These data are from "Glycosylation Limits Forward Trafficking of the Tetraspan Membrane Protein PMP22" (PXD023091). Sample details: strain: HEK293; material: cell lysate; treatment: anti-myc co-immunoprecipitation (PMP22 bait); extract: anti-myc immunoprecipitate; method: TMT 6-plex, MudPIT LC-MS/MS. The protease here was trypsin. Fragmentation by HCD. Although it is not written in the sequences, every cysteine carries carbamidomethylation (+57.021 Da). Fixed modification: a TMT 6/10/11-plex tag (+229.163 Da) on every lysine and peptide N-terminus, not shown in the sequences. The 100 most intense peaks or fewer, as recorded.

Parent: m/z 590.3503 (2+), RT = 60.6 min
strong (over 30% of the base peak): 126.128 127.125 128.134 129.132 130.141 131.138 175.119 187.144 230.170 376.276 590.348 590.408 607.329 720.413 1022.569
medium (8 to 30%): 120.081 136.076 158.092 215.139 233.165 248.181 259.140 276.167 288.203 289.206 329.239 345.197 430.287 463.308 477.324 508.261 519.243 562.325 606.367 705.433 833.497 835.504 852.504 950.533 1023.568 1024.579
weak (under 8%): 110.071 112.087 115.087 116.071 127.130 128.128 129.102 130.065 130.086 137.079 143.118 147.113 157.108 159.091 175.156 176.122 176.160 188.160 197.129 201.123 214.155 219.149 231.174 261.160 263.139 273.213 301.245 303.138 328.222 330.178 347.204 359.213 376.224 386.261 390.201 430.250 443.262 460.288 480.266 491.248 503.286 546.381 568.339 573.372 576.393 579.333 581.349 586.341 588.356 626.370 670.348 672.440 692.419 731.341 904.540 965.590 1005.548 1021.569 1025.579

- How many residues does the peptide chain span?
  Peptide length = 8 residues.

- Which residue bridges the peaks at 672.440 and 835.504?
  The gap amounts to 163.064; the matching residue is tyrosine (Y) at residue mass 163.063.

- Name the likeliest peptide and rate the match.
  DYVILATR (99%)

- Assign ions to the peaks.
  m/z 175.119: y1
m/z 276.167: y2
m/z 347.204: y3
m/z 460.288: y4
m/z 573.372: y5
m/z 672.440: y6
m/z 835.504: y7
m/z 345.197: b1
m/z 508.261: b2
m/z 607.329: b3
m/z 720.413: b4
m/z 833.497: b5
m/z 904.540: b6
m/z 157.108: y1-18
m/z 158.092: y1-17
m/z 259.140: y2-17
m/z 330.178: y3-17
m/z 443.262: y4-17
m/z 480.266: a2
m/z 579.333: a3
m/z 692.419: a4
m/z 581.349: precursor-18^2+
m/z 590.348: precursor^2+
m/z 376.224: internal-YVI
m/z 112.087: imm. R-17
m/z 136.076: imm. Y
m/z 230.170: intact tag
m/z 126.128: reporter
m/z 127.125: reporter
m/z 127.130: reporter
m/z 128.128: reporter
m/z 128.134: reporter
m/z 129.132: reporter
m/z 130.141: reporter
m/z 131.138: reporter
m/z 137.079: imm. Y isotope
m/z 176.122: y1 isotope
m/z 231.174: intact tag isotope

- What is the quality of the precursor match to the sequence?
  The deviation from the calculated m/z of 590.3504 is -0.1 ppm.

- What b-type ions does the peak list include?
  b1, b2, b3, b4, b5 and b6.

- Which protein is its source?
  Protein odr-4 homolog (ODR4, Q5SWX8), residues 39 to 46.